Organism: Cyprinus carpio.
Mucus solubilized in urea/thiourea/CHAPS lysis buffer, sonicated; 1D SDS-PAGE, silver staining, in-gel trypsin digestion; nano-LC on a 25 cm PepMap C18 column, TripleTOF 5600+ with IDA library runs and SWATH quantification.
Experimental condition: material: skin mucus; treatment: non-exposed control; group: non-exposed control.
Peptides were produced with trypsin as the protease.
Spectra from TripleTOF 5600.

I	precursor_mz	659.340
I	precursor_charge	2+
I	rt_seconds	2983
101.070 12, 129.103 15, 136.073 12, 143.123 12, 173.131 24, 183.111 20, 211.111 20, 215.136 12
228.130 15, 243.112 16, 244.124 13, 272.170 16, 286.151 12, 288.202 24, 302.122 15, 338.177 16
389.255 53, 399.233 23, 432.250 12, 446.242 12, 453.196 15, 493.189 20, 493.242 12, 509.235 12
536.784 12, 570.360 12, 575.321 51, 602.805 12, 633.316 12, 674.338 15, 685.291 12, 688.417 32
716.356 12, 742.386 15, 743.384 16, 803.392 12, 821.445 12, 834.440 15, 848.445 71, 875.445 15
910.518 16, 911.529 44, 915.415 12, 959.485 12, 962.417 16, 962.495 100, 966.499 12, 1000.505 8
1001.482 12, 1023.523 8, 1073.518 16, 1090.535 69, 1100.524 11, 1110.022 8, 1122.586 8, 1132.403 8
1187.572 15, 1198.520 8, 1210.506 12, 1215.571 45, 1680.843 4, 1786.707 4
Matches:
  LNQNC[+57.0215]LWTLR: 99%
Modifications: carbamidomethylation on C5; Formula: C57H92N18O16S; Calculated monoisotopic mass: 1316.6659 Da; Backbone bonds with an ion: 8 of 9; Neutral mass: 1316.665 Da
Assigned peaks: imm. Q 101.070 | b2-NH3 211.111 | b2 228.130 | y2 288.202 | b3-H2O 338.177 | y3 389.255 | y4 575.321 | y9++ 602.805 | y5 688.417 | y6 848.445 | y7 962.495 | y8-NH3 1073.518 | y8 1090.535 | y9-NH3 1187.572